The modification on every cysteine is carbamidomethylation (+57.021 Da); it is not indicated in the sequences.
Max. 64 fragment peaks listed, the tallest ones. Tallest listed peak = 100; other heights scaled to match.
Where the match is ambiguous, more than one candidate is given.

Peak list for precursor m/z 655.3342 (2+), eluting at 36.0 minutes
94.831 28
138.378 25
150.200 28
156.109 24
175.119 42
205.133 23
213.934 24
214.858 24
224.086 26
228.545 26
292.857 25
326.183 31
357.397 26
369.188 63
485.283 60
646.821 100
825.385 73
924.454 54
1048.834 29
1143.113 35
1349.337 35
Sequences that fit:
  RGAPGGEAEVPGGR, probability 60%
  another sequence or form, probability 40%
Measured neutral mass: 1308.654 Da
Ions assigned:
| m/z | ion |
|---|---|
| 175.119 | y1 |
| 485.283 | y5 |
| 825.385 | b9 |
| 924.454 | b10 |
| 369.188 | y4-17 |
| 646.821 | precursor-17(2+) |

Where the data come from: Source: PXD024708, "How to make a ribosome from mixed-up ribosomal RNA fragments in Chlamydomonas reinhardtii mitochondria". Organism of origin: Chlamydomonas reinhardtii. The study characterises the mitochondrial ribosome of the green alga Chlamydomonas reinhardtii by biochemistry, cryo-EM, cryo-ET and amiRNA knockdowns. Mitoribosomes were isolated from purified mitochondria by sucrose density gradients, and gradient fractions were analysed by nanoLC-MS/MS to identify their protein composition. Only one run is deposited here. Methanol/ammonium acetate precipitation, DTT reduction, iodoacetamide alkylation, trypsin digestion; nanoLC (C18, 160 min gradient) on Q Exactive Plus, positive mode DDA, HCD top10. Protease for the digest: trypsin.